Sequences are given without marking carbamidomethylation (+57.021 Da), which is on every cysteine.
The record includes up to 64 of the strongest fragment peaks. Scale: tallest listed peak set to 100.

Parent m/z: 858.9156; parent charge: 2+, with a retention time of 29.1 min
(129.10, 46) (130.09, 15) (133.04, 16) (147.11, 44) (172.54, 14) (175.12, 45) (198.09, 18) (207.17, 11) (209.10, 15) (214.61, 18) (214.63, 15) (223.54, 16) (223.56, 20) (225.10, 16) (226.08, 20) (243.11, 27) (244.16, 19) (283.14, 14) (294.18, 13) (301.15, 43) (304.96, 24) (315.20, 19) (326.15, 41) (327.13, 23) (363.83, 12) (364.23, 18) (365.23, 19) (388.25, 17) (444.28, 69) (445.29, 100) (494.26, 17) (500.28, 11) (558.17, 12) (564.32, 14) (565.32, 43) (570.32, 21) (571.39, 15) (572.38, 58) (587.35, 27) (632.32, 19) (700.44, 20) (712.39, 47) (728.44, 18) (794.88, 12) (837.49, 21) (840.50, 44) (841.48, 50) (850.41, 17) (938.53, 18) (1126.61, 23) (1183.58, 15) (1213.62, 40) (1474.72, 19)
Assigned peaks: y1 at 147.11, y3 at 388.25, y5 at 587.35, y6 at 700.44, y7 at 837.49, y8 at 938.53, y10 at 1126.61, y11 at 1213.62, y13 at 1474.72, y14²⁺ at 794.88, b2 at 243.11, y1-H2O at 129.10, y1-NH3 at 130.09, y5-NH3 at 570.32, b2-H2O at 225.10, b2-NH3 at 226.08, b3-H2O at 326.15, b3-NH3 at 327.13, parent-NH3²⁺ at 850.41, immonium C(cam) at 133.04
Candidate: QNTCSSTTHLAQQLK (0.99)
Chemical formula: C69H117N23O26S
Monoisotopic mass: 1715.8261 Da
Explained intensity: 35%
Backbone bonds with an ion: 10 of 14
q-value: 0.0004
Protein: Anillin (Anln, Q8K298)
Species: Mus musculus
Order taken from the database: T3-C4, S6-T7, A11-Q12, Q13-L14

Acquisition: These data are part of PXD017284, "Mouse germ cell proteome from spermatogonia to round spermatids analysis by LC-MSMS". Sample from Mus musculus. Sample details: material: male germ cells; fraction: fraction 3. Proteins were proteolysed with trypsin. The mass spectrometer used was Q Exactive HF, with HCD as the fragmentation method.